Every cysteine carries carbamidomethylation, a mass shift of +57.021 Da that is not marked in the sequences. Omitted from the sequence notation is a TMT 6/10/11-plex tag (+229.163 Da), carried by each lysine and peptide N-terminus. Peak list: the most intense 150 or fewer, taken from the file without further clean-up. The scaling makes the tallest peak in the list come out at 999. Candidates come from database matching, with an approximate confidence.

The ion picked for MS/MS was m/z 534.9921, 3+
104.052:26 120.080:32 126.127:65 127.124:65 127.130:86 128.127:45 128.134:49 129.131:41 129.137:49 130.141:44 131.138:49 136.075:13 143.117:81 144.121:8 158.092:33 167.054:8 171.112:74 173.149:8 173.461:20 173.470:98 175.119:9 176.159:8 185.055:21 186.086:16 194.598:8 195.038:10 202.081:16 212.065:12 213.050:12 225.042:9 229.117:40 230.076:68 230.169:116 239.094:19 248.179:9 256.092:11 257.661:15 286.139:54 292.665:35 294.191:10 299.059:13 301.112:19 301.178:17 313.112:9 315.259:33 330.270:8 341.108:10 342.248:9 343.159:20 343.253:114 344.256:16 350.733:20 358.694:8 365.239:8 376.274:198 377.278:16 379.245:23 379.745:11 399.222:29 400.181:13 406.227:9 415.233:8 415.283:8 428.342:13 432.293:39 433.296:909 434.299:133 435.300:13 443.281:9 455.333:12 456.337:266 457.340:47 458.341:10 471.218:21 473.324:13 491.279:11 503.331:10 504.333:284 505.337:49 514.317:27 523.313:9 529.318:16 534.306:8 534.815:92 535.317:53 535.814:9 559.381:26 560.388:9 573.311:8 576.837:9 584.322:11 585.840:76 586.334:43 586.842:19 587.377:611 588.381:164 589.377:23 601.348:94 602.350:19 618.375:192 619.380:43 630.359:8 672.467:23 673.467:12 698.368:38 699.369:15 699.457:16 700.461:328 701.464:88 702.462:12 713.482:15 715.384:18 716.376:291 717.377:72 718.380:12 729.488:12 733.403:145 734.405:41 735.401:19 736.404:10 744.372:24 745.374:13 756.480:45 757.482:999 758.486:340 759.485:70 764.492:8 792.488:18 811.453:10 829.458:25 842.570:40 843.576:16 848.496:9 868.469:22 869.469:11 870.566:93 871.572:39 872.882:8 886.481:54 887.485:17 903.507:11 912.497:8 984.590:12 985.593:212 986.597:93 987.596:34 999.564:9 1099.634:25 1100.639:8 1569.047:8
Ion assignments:
m/z 104.052: immonium M
m/z 126.127: reporter ion
m/z 127.124: reporter ion
m/z 127.130: reporter ion
m/z 128.127: reporter ion
m/z 128.134: reporter ion
m/z 129.131: reporter ion
m/z 129.137: reporter ion
m/z 130.141: reporter ion
m/z 131.138: reporter ion
m/z 143.117: internal-LG-CO
m/z 144.121: internal-LG-CO+i
m/z 158.092: internal-NA-CO
m/z 171.112: internal-LG
m/z 186.086: internal-NA
m/z 202.081: internal-DN-CO
m/z 229.117: internal-LD
m/z 230.076: internal-DN
m/z 230.169: whole tag
m/z 286.139: internal-GLD
m/z 301.112: internal-DNA
m/z 301.178: y4-NH3²⁺
m/z 315.259: a1
m/z 343.159: internal-LDN
m/z 343.253: b1
m/z 344.256: b1+i
m/z 358.694: y5-NH3²⁺
m/z 376.274: y1
m/z 377.278: y1+i
m/z 399.222: internal-LGLD
m/z 400.181: internal-GLDN
m/z 415.233: y6-NH3²⁺
m/z 415.283: y2-H2O
m/z 428.342: a2
m/z 433.296: y2
m/z 434.299: y2+i
m/z 435.300: y2+2i
m/z 456.337: b2
m/z 457.340: b2+i
m/z 458.341: b2+2i
m/z 504.333: y3
m/z 505.337: y3+i
m/z 529.318: precursor-NH3³⁺
m/z 559.381: a3
m/z 560.388: a3+i
m/z 587.377: b3
m/z 588.381: b3+i
m/z 601.348: y4-NH3
m/z 602.350: y4-NH3+i
m/z 618.375: y4
m/z 619.380: y4+i
m/z 672.467: a4
m/z 673.467: a4+i
m/z 700.461: b4
m/z 701.464: b4+i
m/z 702.462: b4+2i
m/z 716.376: y5-NH3
m/z 717.377: y5-NH3+i
m/z 718.380: y5-NH3+2i
m/z 729.488: a5
m/z 733.403: y5
m/z 734.405: y5+i
m/z 757.482: b5
m/z 758.486: b5+i
m/z 759.485: b5+2i
m/z 829.458: y6-NH3
m/z 842.570: a6
m/z 843.576: a6+i
m/z 870.566: b6
m/z 871.572: b6+i
m/z 886.481: y7-NH3
m/z 887.485: y7-NH3+i
m/z 903.507: y7
m/z 985.593: b7
m/z 986.597: b7+i
m/z 987.596: b7+2i
m/z 999.564: y8-NH3
m/z 1099.634: b8
m/z 1100.639: b8+i
Candidate sequences:
1. ILMLGLDNAGK, very strong, 99%
Mods: only the fixed ones | Chemical formula: C66[13C]8H129N15[15N]2O19S | Error: -2.2 ppm | Share of listed intensity explained: 85% | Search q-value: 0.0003 | Protein's organism: Chaetomium thermophilum | Order not fixed by the main ion series: none

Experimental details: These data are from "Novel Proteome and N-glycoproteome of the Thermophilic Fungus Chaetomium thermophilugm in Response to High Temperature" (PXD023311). The biological source of the sample is Thermochaetoides thermophila. Experimental condition: strain: CGMCC 3.17990; material: mycelium; medium: CCM medium; time: 3 days growth; temperature: 30, 50 and 55 °C mixed in one TMT set; fraction: 4. enzyme=trypsin. Instrument = Q Exactive Plus; fragmentation = HCD.